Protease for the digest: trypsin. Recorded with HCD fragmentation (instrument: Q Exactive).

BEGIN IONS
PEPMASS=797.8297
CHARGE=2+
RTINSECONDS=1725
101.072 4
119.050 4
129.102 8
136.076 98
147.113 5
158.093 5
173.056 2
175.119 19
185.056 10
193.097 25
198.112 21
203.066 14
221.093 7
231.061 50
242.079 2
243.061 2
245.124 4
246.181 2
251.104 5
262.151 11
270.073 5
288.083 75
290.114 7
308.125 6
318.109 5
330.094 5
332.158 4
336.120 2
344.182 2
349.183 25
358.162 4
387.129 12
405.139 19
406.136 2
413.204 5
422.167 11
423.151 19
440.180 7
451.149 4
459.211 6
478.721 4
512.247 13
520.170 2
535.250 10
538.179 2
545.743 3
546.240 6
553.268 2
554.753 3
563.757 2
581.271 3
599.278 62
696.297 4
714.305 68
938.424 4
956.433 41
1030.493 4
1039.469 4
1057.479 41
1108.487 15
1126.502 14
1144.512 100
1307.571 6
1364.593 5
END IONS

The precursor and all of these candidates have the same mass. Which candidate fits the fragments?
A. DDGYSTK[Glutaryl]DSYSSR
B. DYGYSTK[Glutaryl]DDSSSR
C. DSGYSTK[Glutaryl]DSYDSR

A, DDGYSTK[Glutaryl]DSYSSR.

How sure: 0.90
Interpreted peaks: 136.076 = Imm-Y, 158.093 = y1-17, 173.056 = internal-DG, 175.119 = y1, 193.097 = internal-GY-28, 203.066 = a2, 221.093 = internal-GY, 231.061 = b2, 245.124 = y2-17, 251.104 = internal-YS, 262.151 = y2, 270.073 = b3-18, 288.083 = b3, 290.114 = internal-GYS-18, 308.125 = internal-GYS, 332.158 = y3-17, 336.120 = internal-DGY, 344.182 = internal-TK[Glutaryl], 349.183 = y3, 358.162 = internal-K[Glutaryl]D, 423.151 = a4, 451.149 = b4, 459.211 = internal-TK[Glutaryl]D, 478.721 = y7^2, 512.247 = y4, 520.170 = b5-18, 538.179 = b5, 546.240 = internal-STK[Glutaryl]D, 563.757 = y9-18^2, 581.271 = y5-18, 599.278 = y5, 696.297 = y6-18, 714.305 = y6, 938.424 = y7-18, 956.433 = y7, 1039.469 = y8-18, 1057.479 = y8, 1126.502 = y9-18, 1144.512 = y9, 1307.571 = y10, 1364.593 = y11